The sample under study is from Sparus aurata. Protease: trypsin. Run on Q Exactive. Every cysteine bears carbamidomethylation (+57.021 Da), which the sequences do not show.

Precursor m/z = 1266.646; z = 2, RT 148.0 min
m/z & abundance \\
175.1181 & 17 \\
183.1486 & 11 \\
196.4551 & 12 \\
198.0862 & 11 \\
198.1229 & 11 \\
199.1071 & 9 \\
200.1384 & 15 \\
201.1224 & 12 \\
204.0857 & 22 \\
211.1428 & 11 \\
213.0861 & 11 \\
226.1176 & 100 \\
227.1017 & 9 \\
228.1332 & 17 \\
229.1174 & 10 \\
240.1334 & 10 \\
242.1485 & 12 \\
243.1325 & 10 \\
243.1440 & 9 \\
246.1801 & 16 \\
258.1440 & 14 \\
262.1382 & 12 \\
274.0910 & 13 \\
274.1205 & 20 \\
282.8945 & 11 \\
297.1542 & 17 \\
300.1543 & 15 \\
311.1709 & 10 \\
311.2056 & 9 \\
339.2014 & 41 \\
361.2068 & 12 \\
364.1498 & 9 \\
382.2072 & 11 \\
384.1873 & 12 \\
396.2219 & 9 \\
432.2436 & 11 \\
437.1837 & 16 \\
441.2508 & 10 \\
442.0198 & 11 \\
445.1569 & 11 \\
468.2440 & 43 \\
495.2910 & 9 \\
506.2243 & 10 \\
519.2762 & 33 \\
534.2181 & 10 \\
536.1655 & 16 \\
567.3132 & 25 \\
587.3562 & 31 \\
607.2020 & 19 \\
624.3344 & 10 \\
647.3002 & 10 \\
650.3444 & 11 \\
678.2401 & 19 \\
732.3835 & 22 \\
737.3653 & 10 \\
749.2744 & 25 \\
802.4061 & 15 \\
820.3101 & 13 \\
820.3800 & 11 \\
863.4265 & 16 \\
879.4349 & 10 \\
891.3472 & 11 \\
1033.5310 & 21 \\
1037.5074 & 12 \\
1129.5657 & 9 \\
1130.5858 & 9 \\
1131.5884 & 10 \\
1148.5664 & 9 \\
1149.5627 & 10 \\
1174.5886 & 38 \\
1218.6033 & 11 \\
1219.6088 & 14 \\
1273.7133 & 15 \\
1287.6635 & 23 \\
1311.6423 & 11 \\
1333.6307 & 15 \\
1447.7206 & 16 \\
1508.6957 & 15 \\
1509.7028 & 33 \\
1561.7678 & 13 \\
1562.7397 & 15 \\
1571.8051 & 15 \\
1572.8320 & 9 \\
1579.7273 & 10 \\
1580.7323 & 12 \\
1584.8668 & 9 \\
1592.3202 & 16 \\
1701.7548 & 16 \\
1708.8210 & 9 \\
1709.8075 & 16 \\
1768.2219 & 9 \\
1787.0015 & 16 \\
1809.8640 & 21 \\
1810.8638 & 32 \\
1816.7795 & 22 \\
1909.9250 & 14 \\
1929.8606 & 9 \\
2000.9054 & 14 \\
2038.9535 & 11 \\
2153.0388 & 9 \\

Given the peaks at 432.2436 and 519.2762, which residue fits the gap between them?
The separation is 87.0326, consistent with serine (S) at residue mass 87.0320.

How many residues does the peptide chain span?
Residue count: 24.

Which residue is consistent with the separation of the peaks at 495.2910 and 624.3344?
Measured gap 129.0434 versus residue mass 129.0426: a match to glutamate (E).

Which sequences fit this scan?
GVPQIEVTFDIDANGIMNVSAVDK
Match confidence: highly likely, 90%

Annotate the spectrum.
y2 at 262.1382, y3 at 361.2068, y4 at 432.2436, y5 at 519.2762, y7 at 732.3835, y8 at 863.4265, y10 at 1033.5310, y12 at 1218.6033, y13 at 1333.6307, y16 at 1708.8210, y17 at 1809.8640, b4 at 382.2072, b5 at 495.2910, b6 at 624.3344, y11-H2O at 1129.5657, y12 iso1 at 1219.6088, y17 iso1 at 1810.8638

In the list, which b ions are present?
b4, b5 and b6.